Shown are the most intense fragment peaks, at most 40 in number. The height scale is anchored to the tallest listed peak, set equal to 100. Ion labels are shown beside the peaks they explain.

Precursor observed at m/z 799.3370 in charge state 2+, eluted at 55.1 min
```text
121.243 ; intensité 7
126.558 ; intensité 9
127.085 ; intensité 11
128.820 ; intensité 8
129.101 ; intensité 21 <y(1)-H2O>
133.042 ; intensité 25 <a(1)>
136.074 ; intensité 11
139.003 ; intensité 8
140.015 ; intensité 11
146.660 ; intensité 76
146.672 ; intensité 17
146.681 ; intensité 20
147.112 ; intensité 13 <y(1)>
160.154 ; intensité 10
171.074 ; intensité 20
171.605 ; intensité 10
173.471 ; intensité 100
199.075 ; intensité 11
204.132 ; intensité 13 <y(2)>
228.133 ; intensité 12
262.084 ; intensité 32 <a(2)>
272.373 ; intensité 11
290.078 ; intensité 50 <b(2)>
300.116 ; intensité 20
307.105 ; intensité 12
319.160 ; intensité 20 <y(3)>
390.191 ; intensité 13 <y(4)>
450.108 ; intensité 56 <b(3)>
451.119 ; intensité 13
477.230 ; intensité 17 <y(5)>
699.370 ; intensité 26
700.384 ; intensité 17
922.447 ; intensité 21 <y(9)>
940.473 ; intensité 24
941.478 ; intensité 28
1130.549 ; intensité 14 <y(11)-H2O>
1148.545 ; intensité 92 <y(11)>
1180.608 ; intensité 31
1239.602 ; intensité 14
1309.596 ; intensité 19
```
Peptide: C[+57.0215]EC[+57.0215]PEGFQLSAN[+0.9840]GK - 99%
Theoretical neutral mass: 1596.6548 Da
Mass error: +2.9 ppm
Explained intensity: 41%
Bond coverage: 8 of 13
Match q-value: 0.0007
Protein match: Fibrillin-1 (ROHU_027527, A0A498M6Z5)
Stretches of unproven order: C1-E2, P4-E5, G6-L9

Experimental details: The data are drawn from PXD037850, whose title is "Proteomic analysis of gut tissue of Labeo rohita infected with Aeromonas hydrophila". Source species: Labeo rohita. Sample details: material: intestine tissue; treatment: vehicle (PBS injection); time: 48 hours post infection. Peptides were generated by digestion with trypsin. The spectra come from Orbitrap Fusion, and fragmentation was by HCD.